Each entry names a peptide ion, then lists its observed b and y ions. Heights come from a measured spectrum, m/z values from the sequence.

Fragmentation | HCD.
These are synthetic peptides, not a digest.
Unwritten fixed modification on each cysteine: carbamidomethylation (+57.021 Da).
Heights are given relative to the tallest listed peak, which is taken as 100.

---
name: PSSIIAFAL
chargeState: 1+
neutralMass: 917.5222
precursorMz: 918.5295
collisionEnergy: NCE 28
mass: [185.092, 272.124, 385.208, 498.292, 534.329, 569.329, 716.398, 787.435]
rel: [19, 34, 98, 100, 7, 91, 70, 58]
annotation: ["b2", "b3", "b4", "b5", "y5", "b6", "b7", "b8"]

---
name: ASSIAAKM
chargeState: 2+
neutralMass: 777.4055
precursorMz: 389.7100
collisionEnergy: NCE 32
mass: [150.058, 159.076, 246.108, 267.159, 278.153, 349.190, 359.193, 420.228, 430.230, 533.312, 620.344, 707.376]
rel: [18, 38, 2, 3, 86, 38, 10, 100, 5, 18, 22, 10]
annotation: ["y1", "b2", "b3", "y5++", "y2", "y3", "b4", "y4", "b5", "y5", "y6", "y7"]

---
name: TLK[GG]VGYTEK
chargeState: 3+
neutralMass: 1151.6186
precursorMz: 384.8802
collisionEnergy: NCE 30
mass: [147.113, 215.139, 229.142, 276.155, 377.203, 457.277, 469.751, 540.266, 597.288, 696.356]
rel: [44, 35, 8, 17, 41, 26, 7, 20, 100, 53]
annotation: ["y1", "b2", "b3++", "y2", "y3", "b3", "y7++", "y4", "y5", "y6"]

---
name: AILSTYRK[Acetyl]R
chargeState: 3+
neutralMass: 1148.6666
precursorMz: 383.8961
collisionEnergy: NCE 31
mass: [175.119, 185.128, 332.698, 345.224, 383.222, 426.738, 483.280, 539.822]
rel: [5, 6, 1, 3, 4, 24, 100, 9]
annotation: ["y1", "b2", "y4++", "y2", "y5++", "y6++", "y7++", "y8++"]

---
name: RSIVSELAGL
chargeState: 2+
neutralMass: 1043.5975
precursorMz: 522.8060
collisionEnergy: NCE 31
mass: [132.102, 189.123, 260.160, 336.687, 393.229, 456.293, 543.325, 672.367, 785.452, 801.472, 856.489, 913.510]
rel: [35, 57, 13, 3, 7, 11, 4, 100, 69, 3, 69, 42]
annotation: ["y1", "y2", "y3", "b6++", "b7++", "b4", "b5", "b6", "b7", "y8", "b8", "b9"]

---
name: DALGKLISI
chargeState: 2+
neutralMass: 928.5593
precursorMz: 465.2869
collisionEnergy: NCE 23
mass: [132.102, 187.071, 219.134, 300.155, 332.218, 356.224, 357.177, 372.255, 399.740, 407.773, 485.272, 573.397, 598.356, 630.419, 711.440, 743.503, 798.472]
rel: [38, 54, 88, 15, 3, 2, 2, 34, 9, 2, 6, 7, 19, 100, 66, 77, 38]
annotation: ["y1", "b2", "y2", "b3", "y3", "b7++", "b4", "y7++", "b8++", "y8++", "b5", "y5", "b6", "y6", "b7", "y7", "b8"]

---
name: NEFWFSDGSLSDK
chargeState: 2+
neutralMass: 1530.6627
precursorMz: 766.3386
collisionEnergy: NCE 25
mass: [147.113, 244.093, 262.140, 349.172, 391.161, 462.256, 549.288, 571.262, 577.241, 606.309, 644.796, 709.317, 721.336, 724.309, 808.368, 811.341, 955.437, 1141.516, 1288.584]
rel: [2, 70, 5, 12, 91, 4, 2, 4, 23, 15, 10, 1, 14, 8, 58, 2, 100, 82, 48]
annotation: ["y1", "b2", "y2", "y3", "b3", "y4", "y5", "y10++", "b4", "y6", "y11++", "y12++", "y7", "b5", "y8", "b6", "y9", "y10", "y11"]

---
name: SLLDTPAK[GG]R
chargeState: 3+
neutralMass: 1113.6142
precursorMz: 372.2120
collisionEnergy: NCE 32
mass: [175.119, 201.123, 293.177, 343.701, 417.257, 429.234, 488.294, 585.347, 686.394, 801.421]
rel: [21, 43, 55, 8, 15, 2, 32, 100, 26, 26]
annotation: ["y1", "b2", "y4++", "y5++", "y2", "b4", "y3", "y4", "y5", "y6"]

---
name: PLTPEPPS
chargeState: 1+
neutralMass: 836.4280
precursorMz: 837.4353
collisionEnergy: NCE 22
mass: [203.103, 300.155, 312.192, 409.245, 429.198, 526.251, 538.287, 627.298, 635.340, 732.393]
rel: [1, 100, 9, 1, 1, 100, 71, 25, 9, 2]
annotation: ["y2", "y3", "b3", "b4", "y4", "y5", "b5", "y6", "b6", "b7"]

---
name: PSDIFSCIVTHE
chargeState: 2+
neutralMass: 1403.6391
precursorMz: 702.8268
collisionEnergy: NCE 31
mass: [148.060, 185.092, 285.119, 300.119, 386.167, 413.203, 485.235, 496.729, 560.271, 598.320, 629.300, 647.304, 758.350, 807.334, 845.382, 920.418, 992.451, 1019.487, 1105.535, 1120.534, 1220.562, 1307.594]
rel: [7, 23, 41, 100, 43, 39, 20, 2, 15, 9, 6, 3, 13, 3, 48, 5, 65, 4, 11, 2, 19, 24]
annotation: ["y1", "b2", "y2", "b3", "y3", "b4", "y4", "y8++", "b5", "y5", "b11++", "b6", "y6", "b7", "y7", "b8", "y8", "b9", "y9", "b10", "y10", "y11"]

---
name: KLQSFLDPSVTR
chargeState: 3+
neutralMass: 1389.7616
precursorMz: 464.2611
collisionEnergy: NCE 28
mass: [175.119, 242.186, 276.167, 280.164, 302.676, 337.677, 370.245, 375.235, 457.277, 462.267, 559.320, 604.345, 674.347, 717.429, 787.431, 832.456]
rel: [5, 3, 7, 100, 1, 8, 11, 14, 9, 36, 97, 43, 14, 13, 2, 29]
annotation: ["y1", "b2", "y2", "y5++", "b5++", "y6++", "b3", "y3", "b4", "y4", "y5", "b5", "y6", "b6", "y7", "b7"]

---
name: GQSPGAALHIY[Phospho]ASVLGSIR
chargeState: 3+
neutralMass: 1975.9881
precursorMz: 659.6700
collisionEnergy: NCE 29
mass: [175.119, 186.087, 273.119, 432.257, 545.341, 579.800, 648.329, 704.871, 731.441, 740.390, 775.908, 802.478, 804.419, 852.945, 896.461, 1045.508, 1158.592, 1295.651]
rel: [3, 26, 13, 9, 8, 2, 11, 2, 2, 8, 7, 2, 38, 100, 59, 8, 5, 4]
annotation: ["y1", "b2", "b3", "y4", "y5", "y10++", "y11++", "y12++", "y7", "y13++", "y14++", "y8", "y15++", "y16++", "y17++", "y9", "y10", "y11"]

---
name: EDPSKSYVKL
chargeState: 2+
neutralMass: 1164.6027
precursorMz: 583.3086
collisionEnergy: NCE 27
mass: [132.102, 245.077, 260.197, 359.265, 461.274, 517.761, 518.787, 609.361, 737.456, 824.488, 906.420, 921.540]
rel: [3, 13, 18, 4, 100, 12, 11, 5, 3, 4, 16, 21]
annotation: ["y1", "b2", "y2", "y3", "y8++", "b9++", "y9++", "y5", "y6", "y7", "b8", "y8"]

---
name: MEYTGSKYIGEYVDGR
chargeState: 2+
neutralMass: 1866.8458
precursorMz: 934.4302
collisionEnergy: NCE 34
mass: [175.119, 232.140, 261.090, 424.154, 609.299, 672.333, 795.363, 804.389, 908.447, 1071.510, 1199.605, 1286.638, 1343.659, 1444.707, 1607.770]
rel: [18, 100, 64, 20, 31, 11, 90, 26, 60, 79, 31, 20, 61, 37, 15]
annotation: ["y1", "y2", "b2", "b3", "y5", "y12++", "y7", "y14++", "y8", "y9", "y10", "y11", "y12", "y13", "y14"]